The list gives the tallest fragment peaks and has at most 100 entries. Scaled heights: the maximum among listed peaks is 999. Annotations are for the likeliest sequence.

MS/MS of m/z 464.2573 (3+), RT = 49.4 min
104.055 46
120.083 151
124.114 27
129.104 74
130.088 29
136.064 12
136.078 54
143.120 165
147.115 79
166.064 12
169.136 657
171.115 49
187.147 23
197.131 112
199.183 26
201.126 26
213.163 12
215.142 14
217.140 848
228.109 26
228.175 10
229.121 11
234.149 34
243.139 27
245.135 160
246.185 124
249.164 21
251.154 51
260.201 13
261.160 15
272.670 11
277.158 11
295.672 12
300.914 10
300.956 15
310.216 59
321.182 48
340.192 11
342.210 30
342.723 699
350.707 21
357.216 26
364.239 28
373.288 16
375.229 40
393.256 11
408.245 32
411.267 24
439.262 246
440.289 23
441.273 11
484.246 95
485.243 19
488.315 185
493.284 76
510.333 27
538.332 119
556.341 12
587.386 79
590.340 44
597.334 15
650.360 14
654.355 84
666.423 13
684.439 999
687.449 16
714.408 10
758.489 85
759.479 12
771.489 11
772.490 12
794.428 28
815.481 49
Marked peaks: {"immonium F": 120.083, "y1-H2O+": 129.104, "y1-NH3+": 130.088, "immonium Y": 136.078, "y1+": 147.115, "y2+": 234.149, "b2+": 251.154, "b5++": 295.672, "y3+": 321.182, "b3+": 364.239, "y4+": 484.246, "b4+": 493.284, "b5+": 590.340, "y5+": 597.334, "y6+": 654.355, "b7+": 794.428}
Suggested sequence: IHIEPFGIYSSK
Match probability: 0.90
Modifications: none
Calculated monoisotopic mass: 1389.7293 Da
Mass error: +14.9 ppm
Neutral mass: 1389.750 Da
Residues the ladder does not order: I1-H2

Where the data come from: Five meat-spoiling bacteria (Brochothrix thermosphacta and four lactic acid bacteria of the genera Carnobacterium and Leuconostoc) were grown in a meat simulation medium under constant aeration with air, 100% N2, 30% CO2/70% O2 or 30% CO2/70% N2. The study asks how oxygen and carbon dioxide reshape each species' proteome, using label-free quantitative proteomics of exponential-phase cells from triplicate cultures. Recorded for this sample: material: bacterial cells; medium: meat simulation medium; time: exponential growth phase. Enzyme used for proteolysis: trypsin. Tandem mass spectra were obtained on Q Exactive HF-X by means of HCD fragmentation.